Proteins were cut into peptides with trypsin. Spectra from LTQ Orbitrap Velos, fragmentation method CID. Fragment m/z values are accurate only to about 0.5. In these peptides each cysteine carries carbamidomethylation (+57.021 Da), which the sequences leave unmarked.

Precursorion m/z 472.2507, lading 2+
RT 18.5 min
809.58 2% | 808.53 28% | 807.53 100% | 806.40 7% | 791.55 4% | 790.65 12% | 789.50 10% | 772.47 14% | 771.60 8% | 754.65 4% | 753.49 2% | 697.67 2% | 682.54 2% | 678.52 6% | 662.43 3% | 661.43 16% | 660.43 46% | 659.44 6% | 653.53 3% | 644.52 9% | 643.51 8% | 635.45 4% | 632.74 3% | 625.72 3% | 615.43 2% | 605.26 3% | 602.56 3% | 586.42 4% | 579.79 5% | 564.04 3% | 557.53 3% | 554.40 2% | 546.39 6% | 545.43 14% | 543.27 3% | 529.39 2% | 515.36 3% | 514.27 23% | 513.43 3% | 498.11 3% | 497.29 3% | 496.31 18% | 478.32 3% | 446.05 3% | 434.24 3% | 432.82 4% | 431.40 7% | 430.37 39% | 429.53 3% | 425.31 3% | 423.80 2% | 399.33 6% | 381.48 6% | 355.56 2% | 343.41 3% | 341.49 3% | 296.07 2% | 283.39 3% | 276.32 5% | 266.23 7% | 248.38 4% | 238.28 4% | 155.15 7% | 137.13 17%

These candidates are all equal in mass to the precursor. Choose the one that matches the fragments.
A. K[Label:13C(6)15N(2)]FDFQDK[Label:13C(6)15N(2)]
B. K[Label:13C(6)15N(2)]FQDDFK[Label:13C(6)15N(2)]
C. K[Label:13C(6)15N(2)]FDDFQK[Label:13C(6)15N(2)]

K[Label:13C(6)15N(2)]FDDFQK[Label:13C(6)15N(2)], listed as C. Matching b and y ions: 7 for A, 5 for B and 9 for C.

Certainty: 99%
Ion assignments: y1 +K[Label:13C(6)15N(2)] (155.15), y2 +Q (283.39), y3 +F (430.37), y4 +D (545.43), y5 +D (660.43), y6 +F (807.53), b3 +K[Label:13C(6)15N(2)]FD (399.33), b4 +D (514.27), b5 +F (661.43), b6 +Q (789.50), y1-H2O (137.13), b4-H2O (496.31), b5-NH3 (644.52), b6-NH3 (772.47), b5-H2O or y5-NH3 (643.51), y3+i (431.40), b4+i (515.36), y4+i (546.39), b5+i (662.43), y6+i (808.53)